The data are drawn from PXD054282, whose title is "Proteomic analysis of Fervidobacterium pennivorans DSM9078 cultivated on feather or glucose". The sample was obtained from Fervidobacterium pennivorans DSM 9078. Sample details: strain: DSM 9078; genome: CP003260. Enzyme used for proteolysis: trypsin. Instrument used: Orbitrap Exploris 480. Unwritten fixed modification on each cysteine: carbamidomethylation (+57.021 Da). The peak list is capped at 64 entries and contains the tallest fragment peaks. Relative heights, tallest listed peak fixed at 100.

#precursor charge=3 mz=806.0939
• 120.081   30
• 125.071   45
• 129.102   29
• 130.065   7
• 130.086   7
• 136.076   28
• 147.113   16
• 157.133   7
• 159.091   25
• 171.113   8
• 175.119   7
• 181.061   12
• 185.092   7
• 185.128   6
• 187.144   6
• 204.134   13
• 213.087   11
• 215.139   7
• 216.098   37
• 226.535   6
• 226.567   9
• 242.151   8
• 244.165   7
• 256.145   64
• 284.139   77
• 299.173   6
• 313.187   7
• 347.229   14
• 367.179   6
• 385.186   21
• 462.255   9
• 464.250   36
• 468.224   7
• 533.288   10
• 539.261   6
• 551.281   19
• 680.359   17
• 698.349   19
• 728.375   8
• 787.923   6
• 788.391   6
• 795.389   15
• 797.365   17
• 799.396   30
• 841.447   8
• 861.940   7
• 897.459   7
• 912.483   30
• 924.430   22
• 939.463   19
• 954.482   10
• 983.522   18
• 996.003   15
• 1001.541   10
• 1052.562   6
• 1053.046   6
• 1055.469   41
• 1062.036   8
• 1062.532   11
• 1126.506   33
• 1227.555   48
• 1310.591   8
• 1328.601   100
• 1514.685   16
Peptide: VAAAILGMDISELTCVVLNRDR (90%)
PTMs: only the fixed ones
Molecular formula: C102H178N30O33S2
Precursor mass error: -0.6 ppm
Explained intensity: 6%
Protein's organism: Fervidobacterium pennivorans
Measured neutral mass: 2415.260 Da
Residues the ladder does not order: V1-A2, G7-D9, I10-D21
Peak identities: 171.113 = b2, 175.119 = y1, 242.151 = b3, 313.187 = b4, 787.923 = y13²⁺, 939.463 = y16²⁺, 996.003 = y17²⁺, 1052.562 = y18²⁺